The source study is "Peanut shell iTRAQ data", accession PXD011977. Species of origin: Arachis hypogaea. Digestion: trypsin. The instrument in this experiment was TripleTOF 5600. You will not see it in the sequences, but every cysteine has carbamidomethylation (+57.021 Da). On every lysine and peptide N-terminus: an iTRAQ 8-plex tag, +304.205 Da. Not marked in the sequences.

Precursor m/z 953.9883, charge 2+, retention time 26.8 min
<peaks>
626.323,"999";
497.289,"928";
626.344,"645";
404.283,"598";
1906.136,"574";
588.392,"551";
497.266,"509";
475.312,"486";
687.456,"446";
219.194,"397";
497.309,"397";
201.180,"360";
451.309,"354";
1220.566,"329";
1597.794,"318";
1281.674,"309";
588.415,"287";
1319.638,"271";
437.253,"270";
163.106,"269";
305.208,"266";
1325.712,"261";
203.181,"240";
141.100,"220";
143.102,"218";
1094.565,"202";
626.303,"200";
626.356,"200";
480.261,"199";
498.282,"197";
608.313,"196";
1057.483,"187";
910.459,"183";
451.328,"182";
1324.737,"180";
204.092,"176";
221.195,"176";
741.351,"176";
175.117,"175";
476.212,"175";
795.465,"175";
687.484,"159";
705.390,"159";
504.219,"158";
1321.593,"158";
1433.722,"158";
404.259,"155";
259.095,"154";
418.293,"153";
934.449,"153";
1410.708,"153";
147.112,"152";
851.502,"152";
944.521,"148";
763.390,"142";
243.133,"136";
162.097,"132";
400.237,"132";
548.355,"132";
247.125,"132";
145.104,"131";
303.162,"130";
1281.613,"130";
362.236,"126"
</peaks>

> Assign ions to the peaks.
175.117	y1 +R
400.237	y4 +PGA
497.289	y5 +P
626.323	y6 +E
741.351	y7 +N(deam)
1057.483	y10 +GQM
404.283	b1 +V
475.312	b2 +A
588.392	b3 +L
687.484	b4 +V
1281.674	b9
1410.708	b10 +E
480.261	y5-NH3
608.313	y6-H2O

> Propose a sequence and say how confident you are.
VALVYGQMN(deam)EPPGAR, very high

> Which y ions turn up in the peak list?
y1, y4, y5, y6, y7 and y10.